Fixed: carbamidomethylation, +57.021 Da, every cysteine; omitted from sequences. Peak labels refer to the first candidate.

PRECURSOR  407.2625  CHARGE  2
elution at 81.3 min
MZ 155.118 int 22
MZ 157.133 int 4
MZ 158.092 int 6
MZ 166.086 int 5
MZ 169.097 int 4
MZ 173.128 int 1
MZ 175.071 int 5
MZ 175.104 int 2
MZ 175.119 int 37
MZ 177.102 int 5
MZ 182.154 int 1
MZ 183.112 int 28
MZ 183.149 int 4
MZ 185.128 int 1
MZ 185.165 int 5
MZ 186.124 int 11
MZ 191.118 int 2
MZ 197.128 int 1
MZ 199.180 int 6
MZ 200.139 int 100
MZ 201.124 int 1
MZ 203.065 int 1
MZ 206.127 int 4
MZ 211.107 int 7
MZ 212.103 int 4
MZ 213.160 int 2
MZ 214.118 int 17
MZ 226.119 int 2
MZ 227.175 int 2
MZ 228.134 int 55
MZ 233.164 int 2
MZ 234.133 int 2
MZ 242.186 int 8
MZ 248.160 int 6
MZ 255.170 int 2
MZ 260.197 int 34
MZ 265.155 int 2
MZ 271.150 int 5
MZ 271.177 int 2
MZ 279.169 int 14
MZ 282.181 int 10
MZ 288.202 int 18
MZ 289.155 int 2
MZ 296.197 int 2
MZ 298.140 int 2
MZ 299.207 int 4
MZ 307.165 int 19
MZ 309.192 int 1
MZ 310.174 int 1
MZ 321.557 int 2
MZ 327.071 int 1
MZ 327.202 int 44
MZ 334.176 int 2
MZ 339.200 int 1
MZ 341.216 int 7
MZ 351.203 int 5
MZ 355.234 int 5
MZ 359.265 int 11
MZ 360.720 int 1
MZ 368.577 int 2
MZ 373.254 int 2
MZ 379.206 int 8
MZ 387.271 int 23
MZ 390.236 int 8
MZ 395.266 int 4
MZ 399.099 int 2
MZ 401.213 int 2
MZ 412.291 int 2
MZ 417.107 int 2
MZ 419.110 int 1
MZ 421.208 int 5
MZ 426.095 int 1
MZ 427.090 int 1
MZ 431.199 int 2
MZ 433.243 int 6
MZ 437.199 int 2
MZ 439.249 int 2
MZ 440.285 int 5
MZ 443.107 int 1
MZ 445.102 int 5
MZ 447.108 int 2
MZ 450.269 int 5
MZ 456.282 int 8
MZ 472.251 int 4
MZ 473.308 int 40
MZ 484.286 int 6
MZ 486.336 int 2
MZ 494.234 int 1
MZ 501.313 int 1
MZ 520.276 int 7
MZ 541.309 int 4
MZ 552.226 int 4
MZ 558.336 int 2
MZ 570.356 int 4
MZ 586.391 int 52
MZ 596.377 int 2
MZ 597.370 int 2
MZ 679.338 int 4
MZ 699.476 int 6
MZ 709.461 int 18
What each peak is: 260.197 y2 | 359.265 y3 | 473.308 y4 | 586.391 y5 | 699.476 y6 | 228.134 b2 | 341.216 b3 | 242.186 y2-H2O | 456.282 y4-NH3 | 211.107 b2-NH3 | 200.139 a2 | 327.202 int INV | 440.285 int LINV
Sequence: NLINVLK (prob. 99%)
Monoisotopic mass: 812.5120 Da
Cleavages seen: 5 of 6
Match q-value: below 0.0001
Taxon: Ruegeria pomeroyi
Stretches of unproven order: L6-K7

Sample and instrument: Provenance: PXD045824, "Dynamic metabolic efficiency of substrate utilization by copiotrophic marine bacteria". Organisms in this study: Alteromonas macleodii and Ruegeria pomeroyi DSS-3. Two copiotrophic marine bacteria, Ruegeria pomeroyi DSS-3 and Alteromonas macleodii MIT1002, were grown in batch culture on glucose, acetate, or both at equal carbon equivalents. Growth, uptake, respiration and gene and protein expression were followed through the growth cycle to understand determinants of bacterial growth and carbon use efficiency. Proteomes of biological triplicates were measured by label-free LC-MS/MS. Experimental condition: strain: DSS-3; material: cells; medium: acetate. Proteolysis: trypsin. Mass spectrometer: Orbitrap Fusion.